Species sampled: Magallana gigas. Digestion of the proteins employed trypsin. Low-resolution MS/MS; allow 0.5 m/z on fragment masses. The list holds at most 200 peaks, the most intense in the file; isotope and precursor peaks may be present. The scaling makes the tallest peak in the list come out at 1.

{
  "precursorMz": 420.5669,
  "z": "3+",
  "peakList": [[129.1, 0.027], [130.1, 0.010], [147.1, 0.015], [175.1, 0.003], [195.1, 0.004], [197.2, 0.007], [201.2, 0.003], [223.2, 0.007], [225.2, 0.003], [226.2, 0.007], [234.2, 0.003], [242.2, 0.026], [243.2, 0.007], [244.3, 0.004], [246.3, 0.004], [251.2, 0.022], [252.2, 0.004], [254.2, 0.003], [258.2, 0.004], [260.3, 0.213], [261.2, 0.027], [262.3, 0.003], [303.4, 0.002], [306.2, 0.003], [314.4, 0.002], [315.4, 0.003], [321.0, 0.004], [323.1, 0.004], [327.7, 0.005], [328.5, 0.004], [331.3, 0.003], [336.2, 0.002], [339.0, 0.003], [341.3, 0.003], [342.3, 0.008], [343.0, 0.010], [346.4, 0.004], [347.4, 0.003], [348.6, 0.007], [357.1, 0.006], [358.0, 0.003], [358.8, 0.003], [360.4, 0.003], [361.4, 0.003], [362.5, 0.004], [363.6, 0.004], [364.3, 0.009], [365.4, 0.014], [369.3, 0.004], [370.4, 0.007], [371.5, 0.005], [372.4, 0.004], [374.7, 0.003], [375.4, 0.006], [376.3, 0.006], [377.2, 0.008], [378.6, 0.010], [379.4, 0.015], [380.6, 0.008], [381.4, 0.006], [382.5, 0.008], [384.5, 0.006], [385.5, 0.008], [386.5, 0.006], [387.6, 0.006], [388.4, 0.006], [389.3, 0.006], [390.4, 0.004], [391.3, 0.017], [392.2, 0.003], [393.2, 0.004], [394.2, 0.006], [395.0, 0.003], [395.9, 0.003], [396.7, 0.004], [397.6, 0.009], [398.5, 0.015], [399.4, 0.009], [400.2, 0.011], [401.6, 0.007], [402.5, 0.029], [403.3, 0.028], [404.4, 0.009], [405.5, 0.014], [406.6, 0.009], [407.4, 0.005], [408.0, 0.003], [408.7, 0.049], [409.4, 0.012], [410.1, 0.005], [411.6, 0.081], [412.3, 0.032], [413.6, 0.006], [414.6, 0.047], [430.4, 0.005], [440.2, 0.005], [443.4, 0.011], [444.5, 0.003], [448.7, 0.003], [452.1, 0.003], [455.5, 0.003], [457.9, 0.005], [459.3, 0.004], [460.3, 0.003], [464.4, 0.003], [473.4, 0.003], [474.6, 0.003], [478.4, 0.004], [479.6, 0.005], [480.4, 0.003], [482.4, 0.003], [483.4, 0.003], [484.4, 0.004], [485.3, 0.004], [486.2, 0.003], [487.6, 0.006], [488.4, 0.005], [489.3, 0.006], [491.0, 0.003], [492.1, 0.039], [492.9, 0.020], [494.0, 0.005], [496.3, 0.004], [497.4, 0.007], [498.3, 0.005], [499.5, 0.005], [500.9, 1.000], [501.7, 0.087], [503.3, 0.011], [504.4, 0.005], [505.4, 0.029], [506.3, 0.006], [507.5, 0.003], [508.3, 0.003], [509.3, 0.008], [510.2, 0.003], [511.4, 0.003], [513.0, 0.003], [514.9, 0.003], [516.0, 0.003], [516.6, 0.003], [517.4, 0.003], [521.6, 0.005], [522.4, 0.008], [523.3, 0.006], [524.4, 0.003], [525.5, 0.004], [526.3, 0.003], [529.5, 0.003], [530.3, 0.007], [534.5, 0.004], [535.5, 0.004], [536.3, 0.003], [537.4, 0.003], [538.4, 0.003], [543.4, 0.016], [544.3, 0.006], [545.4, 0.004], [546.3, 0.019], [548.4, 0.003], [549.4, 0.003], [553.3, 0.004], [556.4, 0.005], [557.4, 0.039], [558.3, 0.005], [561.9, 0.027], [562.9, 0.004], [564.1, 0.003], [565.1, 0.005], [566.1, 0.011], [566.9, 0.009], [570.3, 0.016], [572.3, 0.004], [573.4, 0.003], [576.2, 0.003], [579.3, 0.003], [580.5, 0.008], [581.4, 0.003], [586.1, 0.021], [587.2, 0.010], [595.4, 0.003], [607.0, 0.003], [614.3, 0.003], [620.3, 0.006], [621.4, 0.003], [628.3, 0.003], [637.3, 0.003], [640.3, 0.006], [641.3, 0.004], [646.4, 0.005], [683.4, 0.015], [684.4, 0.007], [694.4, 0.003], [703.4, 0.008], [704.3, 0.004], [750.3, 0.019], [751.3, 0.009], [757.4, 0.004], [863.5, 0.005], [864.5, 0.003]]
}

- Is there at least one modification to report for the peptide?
  No, none to report.

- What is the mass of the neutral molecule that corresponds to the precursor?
  Using (m/z − 1.00728) × 3, the mass is 1258.679 Da.

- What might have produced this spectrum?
  1. HLLQQHQDIK: 99%

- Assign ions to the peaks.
  y1-H2O 129.1 | y2-H2O 242.2 | b2 251.2 | y2 260.3 | b8²⁺ 500.9 | y8²⁺ 505.4 | b9²⁺ 557.4 | y9²⁺ 561.9

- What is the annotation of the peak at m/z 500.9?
  m/z 500.9 is assigned as b8²⁺, that is, the first 8 residues (HLLQQHQD), charge 2+.

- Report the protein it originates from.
  Titin (CGI_10016808, K1R2G8), residues 1258 to 1267 (shared; other genes: 3).

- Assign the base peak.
  m/z 500.9 is b8²⁺: the first 8 residues (HLLQQHQD), charge 2+.

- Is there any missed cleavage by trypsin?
  The peptide contains none.